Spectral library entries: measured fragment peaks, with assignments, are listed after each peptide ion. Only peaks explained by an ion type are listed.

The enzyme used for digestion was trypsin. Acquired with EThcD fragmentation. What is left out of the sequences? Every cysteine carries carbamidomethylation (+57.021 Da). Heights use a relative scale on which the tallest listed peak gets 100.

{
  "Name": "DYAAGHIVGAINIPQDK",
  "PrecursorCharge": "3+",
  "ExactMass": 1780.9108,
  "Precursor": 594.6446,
  "peakList": {"648.34": [100, "b13^2"], "744.41": [80, "z15^2"], "487.25": [76, "y4"], "714.38": [46, "y6"], "534.78": [44, "b11^2"], "588.97": [44, "p-NH3^3"], "752.42": [41, "y15^2"], "826.93": [40, "c16^2"], "825.94": [35, "z16^2"], "1199.62": [32, "c12"], "1537.81": [30, "c15"], "591.80": [26, "b12^2"], "584.32": [24, "z5"], "1085.57": [21, "c11"], "901.45": [19, "c9"], "279.10": [19, "b2"], "600.33": [16, "y5"], "972.49": [16, "c10"], "698.36": [16, "z6"], "632.28": [15, "c6"], "1416.77": [14, "z14"], "247.13": [12, "z2+H"], "1151.65": [12, "z11"], "1536.80": [12, "c15-H"], "716.90": [12, "y14^2"], "811.44": [12, "z7"], "1409.75": [12, "c14"], "478.24": [11, "b10^2"], "246.12": [11, "z2"], "367.16": [11, "c3"], "955.52": [10, "y9"], "1488.81": [10, "z15+H"], "955.46": [10, "b10"], "588.64": [9, "p-H2O^3"], "414.21": [9, "b8^2"], "251.10": [9, "a2"], "844.43": [9, "c8"], "1288.71": [9, "z12"], "1038.57": [8, "z10"], "350.13": [7, "b3"], "681.38": [7, "y13^2"]}
}
Est. probability: 85%
Competing matches: DYAAGHIVGALNIPQDK (10%)

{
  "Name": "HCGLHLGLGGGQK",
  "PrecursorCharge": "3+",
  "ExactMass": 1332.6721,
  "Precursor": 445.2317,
  "peakList": {"602.80": [100, "c12^2"], "792.39": [67, "c7"], "1076.54": [53, "c11"], "962.50": [53, "c9"], "543.30": [40, "z6"], "373.20": [37, "z4"], "372.14": [36, "c3"], "963.55": [33, "z10"], "622.29": [32, "c5"], "713.41": [29, "z8"], "1019.52": [28, "c10"], "905.48": [22, "c8"], "559.32": [15, "y6"], "430.22": [15, "z5"], "600.32": [14, "z7"], "735.37": [14, "c6"], "485.23": [13, "c4"], "850.46": [10, "z9"], "258.14": [10, "y2-NH3"], "389.21": [10, "y4"], "315.12": [8, "c2"], "616.34": [7, "y7"], "359.68": [6, "b6^2"]}
}
Est. probability: 99%

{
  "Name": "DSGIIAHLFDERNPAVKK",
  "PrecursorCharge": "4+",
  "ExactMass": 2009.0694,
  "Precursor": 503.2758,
  "peakList": {"603.68": [100, "y16^3+i"], "498.77": [79, "p-H2O^4"], "603.34": [64, "y16^3"], "686.35": [59, "c12^2"], "941.00": [54, "c17^2"], "546.64": [51, "y14^3"], "650.86": [50, "z11^2"], "876.96": [48, "c16^2"], "867.99": [48, "z15^2"], "1086.56": [47, "c10"], "827.92": [41, "c15^2+i"], "598.00": [39, "z16^3"], "203.07": [36, "b2"], "711.38": [34, "c7"], "398.75": [33, "z7^2"], "971.53": [32, "c9"], "640.39": [31, "z6"], "1215.60": [27, "c11"], "827.42": [23, "c15^2"], "499.03": [22, "p-H2O^4+i"], "520.79": [20, "z9^2"]}
}
Est. probability: 99%